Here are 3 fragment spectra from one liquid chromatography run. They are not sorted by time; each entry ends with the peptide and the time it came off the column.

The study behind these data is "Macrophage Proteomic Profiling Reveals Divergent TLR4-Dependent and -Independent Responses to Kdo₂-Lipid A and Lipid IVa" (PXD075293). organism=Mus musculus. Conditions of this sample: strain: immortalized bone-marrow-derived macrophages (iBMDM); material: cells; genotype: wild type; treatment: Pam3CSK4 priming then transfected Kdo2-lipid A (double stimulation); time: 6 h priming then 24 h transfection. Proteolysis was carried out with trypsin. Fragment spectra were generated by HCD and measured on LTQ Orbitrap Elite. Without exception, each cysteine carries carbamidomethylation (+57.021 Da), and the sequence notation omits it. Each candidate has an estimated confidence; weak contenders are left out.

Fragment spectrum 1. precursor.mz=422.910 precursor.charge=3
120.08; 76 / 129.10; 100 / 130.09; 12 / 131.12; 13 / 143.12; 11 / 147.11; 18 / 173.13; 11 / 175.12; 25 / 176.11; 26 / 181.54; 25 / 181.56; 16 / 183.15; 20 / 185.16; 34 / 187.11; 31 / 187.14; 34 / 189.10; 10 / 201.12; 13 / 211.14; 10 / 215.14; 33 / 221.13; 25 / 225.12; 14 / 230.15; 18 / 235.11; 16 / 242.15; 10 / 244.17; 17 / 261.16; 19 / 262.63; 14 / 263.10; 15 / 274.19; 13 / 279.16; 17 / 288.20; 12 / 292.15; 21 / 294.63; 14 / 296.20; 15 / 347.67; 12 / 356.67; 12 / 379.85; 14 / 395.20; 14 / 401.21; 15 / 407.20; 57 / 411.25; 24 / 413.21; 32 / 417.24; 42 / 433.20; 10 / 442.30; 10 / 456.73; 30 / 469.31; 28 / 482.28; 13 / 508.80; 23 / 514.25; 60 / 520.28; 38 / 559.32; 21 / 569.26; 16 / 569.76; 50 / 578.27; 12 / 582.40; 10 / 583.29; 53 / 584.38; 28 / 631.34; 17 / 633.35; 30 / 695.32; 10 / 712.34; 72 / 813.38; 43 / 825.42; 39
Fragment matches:
175.12 y1
274.19 y2
411.25 y3
583.29 y5
292.15 y5^2+
712.34 y6
356.67 y6^2+
825.42 y7
413.21 y7^2+
520.28 y9^2+
442.30 b4
695.32 y6-NH3
347.67 y6-H2O^2+
211.14 b2-NH3
417.24 precursor-NH3^3+
Suggested sequence: KVTLLEGDHVR, 0.99
RT: 44.9 min

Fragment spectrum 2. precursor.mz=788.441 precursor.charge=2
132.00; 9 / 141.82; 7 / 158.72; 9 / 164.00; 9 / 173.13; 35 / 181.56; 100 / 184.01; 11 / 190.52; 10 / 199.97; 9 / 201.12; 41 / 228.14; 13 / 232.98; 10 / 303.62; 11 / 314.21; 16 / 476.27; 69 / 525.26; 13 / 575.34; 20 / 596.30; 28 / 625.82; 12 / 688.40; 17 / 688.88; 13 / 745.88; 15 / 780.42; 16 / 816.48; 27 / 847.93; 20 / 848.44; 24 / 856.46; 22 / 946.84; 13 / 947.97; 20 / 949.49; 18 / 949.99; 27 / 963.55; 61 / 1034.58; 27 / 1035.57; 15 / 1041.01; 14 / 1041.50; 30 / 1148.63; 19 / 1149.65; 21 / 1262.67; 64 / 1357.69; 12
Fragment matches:
476.27 y4
575.34 y5
816.48 y7
963.55 y8
1034.58 y9
1148.63 y10
1262.67 y11
201.12 b2
314.21 b3
525.26 b5-NH3
596.30 b6-NH3
173.13 a2
228.14 IN internal
Suggested sequence: SLINNAFQLVSIEK, 0.99
RT: 111.3 min

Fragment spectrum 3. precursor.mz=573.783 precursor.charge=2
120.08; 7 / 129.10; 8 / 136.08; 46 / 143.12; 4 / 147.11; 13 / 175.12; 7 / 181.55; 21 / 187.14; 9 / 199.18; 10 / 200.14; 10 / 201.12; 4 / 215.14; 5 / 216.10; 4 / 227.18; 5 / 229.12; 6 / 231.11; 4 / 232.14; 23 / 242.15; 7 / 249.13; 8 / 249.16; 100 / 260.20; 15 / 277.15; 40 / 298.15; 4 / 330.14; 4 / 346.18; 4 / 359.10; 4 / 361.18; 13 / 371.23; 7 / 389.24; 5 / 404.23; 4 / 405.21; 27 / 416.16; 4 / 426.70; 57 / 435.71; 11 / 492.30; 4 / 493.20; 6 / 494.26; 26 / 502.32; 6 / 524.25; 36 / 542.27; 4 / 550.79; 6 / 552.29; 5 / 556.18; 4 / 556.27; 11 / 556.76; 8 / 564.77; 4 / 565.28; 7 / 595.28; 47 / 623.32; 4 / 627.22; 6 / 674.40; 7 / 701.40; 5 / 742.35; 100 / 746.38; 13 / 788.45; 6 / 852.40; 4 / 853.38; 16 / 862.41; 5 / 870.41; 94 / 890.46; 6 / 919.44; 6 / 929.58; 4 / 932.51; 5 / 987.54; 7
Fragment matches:
175.12 y1
232.14 y2
361.18 y3
524.25 y4
595.28 y5
298.15 y5^2+
742.35 y6
870.41 y7
435.71 y7^2+
277.15 b2
405.21 b3
623.32 b5
852.40 y7-H2O
853.38 y7-NH3
426.70 y7-H2O^2+
249.16 a2
242.15 LQ internal
120.08 Imm-F
136.08 Imm-Y
Suggested sequence: YLQFAYEGR, 0.99
RT: 75.0 min